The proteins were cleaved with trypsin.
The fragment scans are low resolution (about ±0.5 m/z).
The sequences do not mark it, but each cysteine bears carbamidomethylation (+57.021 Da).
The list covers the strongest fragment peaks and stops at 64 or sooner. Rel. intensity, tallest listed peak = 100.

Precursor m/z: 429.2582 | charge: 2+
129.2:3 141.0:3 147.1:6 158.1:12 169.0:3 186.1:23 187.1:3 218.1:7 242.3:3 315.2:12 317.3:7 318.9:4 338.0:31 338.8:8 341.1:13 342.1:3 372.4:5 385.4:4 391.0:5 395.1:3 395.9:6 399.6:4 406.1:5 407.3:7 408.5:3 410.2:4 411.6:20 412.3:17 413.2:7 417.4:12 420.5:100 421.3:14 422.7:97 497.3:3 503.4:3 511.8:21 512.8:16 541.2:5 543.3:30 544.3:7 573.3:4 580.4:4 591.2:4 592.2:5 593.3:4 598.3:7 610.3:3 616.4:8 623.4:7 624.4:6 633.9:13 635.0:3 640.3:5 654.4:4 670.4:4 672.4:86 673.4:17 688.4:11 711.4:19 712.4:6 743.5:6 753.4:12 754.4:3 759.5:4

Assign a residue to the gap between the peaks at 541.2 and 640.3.
The gap amounts to 99.1; the matching residue is valine (V) at residue mass 99.1.

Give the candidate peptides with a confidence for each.
NAELLVAK
Confidence: confident
Alternative assignments: nothing close

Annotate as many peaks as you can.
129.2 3 y1-H2O
141.0 3 unassigned
147.1 6 y1
158.1 12 a2
169.0 3 b2-NH3
186.1 23 b2
187.1 3 unassigned
218.1 7 y2
242.3 3 unassigned
315.2 12 b3
317.3 7 y3
318.9 4 unassigned
338.0 31 unassigned
338.8 8 unassigned
341.1 13 unassigned
342.1 3 unassigned
372.4 5 unassigned
385.4 4 unassigned
391.0 5 unassigned
395.1 3 unassigned
395.9 6 unassigned
399.6 4 unassigned
406.1 5 unassigned
407.3 7 unassigned
408.5 3 unassigned
410.2 4 b4-H2O
411.6 20 unassigned
412.3 17 unassigned
413.2 7 unassigned
417.4 12 unassigned
420.5 100 prec-H2O^2+
421.3 14 unassigned
422.7 97 unassigned
497.3 3 unassigned
503.4 3 unassigned
511.8 21 unassigned
512.8 16 unassigned
541.2 5 b5
543.3 30 y5
544.3 7 y5 iso1
573.3 4 unassigned
580.4 4 unassigned
591.2 4 unassigned
592.2 5 unassigned
593.3 4 unassigned
598.3 7 unassigned
610.3 3 unassigned
616.4 8 unassigned
623.4 7 b6-NH3
624.4 6 unassigned
633.9 13 unassigned
635.0 3 unassigned
640.3 5 b6
654.4 4 y6-H2O
670.4 4 unassigned
672.4 86 y6
673.4 17 y6 iso1
688.4 11 unassigned
711.4 19 b7
712.4 6 b7 iso1
743.5 6 y7
753.4 12 unassigned
754.4 3 unassigned
759.5 4 unassigned

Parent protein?
Novel STAND NTPase 3 domain-containing protein (CGI_10003905, K1PY52), residues 429 to 436 (other genes whose proteins hold it: 8).